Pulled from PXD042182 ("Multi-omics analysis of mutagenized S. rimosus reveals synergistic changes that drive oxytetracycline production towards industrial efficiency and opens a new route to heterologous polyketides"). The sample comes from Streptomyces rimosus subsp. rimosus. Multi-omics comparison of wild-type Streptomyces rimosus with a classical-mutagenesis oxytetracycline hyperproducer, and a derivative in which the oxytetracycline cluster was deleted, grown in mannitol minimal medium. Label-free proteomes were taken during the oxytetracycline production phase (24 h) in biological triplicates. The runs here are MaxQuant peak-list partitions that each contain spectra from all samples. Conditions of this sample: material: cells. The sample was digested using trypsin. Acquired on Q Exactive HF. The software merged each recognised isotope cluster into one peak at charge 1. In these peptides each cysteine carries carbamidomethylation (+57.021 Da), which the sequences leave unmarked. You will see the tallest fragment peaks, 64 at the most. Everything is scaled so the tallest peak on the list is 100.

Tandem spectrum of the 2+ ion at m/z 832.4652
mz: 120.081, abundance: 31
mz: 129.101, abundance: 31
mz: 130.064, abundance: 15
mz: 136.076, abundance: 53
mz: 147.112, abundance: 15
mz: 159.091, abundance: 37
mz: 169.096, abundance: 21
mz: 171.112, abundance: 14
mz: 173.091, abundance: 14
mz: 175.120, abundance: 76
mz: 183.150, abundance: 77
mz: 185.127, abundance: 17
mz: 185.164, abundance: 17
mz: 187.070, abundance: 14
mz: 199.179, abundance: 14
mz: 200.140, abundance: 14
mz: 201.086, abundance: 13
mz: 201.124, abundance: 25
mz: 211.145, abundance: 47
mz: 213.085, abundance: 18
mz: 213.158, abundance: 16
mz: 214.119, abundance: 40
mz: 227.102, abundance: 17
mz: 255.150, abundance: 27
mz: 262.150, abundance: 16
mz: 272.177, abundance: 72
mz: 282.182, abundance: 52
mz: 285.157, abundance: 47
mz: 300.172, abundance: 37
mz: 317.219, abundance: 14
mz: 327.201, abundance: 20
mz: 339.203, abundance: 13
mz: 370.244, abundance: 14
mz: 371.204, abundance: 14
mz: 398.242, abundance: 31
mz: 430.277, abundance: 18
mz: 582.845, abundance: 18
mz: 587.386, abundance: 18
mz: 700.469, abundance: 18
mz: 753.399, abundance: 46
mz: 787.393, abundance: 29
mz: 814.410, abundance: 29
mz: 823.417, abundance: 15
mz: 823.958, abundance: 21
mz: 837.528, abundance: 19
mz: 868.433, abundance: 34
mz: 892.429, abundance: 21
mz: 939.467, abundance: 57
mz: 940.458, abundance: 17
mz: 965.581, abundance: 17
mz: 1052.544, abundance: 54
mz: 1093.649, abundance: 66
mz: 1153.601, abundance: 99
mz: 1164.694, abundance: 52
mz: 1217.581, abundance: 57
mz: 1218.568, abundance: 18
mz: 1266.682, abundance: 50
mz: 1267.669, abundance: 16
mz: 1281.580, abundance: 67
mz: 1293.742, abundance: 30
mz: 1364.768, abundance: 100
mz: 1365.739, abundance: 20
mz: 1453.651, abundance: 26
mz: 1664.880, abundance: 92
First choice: WLAEAGAQHLLLVSR - almost certain
PTMs: none
Formula: C76H122N22O20
Calculated mass: 1662.9206 Da
Cleavages seen: 10 of 14
From protein: Erythronolide synthase, modules 1 and 2 (eryA4, A0ABY3YT70)
Location: 6029-6043
Organism: Streptomyces rimosus
Order not fixed by the main ion series: W1-L2, G6-A7, L11-V13
Fragment ions:
159.091  immonium W
175.120  y1
262.150  y2
272.177  a2
300.172  b2
371.204  b3
582.845  y11++
587.386  y5
700.469  y6
823.958  parent-NH3++
837.528  y7
965.581  y8
1093.649  y10
1164.694  y11
1293.742  y12
1364.768  y13